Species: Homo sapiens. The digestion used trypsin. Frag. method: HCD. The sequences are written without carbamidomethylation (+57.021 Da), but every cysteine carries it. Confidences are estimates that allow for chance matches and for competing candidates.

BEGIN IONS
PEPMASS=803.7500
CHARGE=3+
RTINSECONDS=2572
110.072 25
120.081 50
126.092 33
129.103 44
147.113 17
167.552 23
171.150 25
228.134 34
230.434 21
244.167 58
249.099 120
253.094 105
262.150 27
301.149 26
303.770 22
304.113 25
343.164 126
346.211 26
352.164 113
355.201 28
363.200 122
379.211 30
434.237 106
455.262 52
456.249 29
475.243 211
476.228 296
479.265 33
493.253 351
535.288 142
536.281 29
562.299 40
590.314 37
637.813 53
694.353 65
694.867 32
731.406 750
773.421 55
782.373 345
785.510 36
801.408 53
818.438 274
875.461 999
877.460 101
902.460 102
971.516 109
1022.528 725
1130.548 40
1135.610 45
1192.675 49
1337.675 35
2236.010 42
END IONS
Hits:
* QHLNPPGGK[+42.0106]TSDIFGSPVTATSR [99%]
Modified residues: acetylation on K9
Chemical formula: C104H165N31O35
Calculated monoisotopic mass: 2408.2084 Da
Bond coverage: 14 of 22
Taxon: Homo sapiens
Precursor neutral mass: 2408.228 Da
Peaks accounted for: 110.072 [imm. H], 120.081 [imm. F], 126.092 [imm. K(ac)-NH3], 228.134 [internal-LN], 249.099 [b2-NH3+], 262.150 [y2+], 304.113 [internal-TSD], 363.200 [y3+], 379.211 [b3+], 434.237 [y4+], 475.243 [b4-H2O+], 476.228 [b4-NH3+], 479.265 [internal-PPGGK[+42.0106]], 493.253 [b4+], 535.288 [y5+], 637.813 [b12++], 694.353 [b13++], 731.406 [y7+], 801.408 [b8+], 818.438 [y8+], 875.461 [y9+], 971.516 [b9+], 1022.528 [y10+], 1135.610 [y11+], 1337.675 [y13+]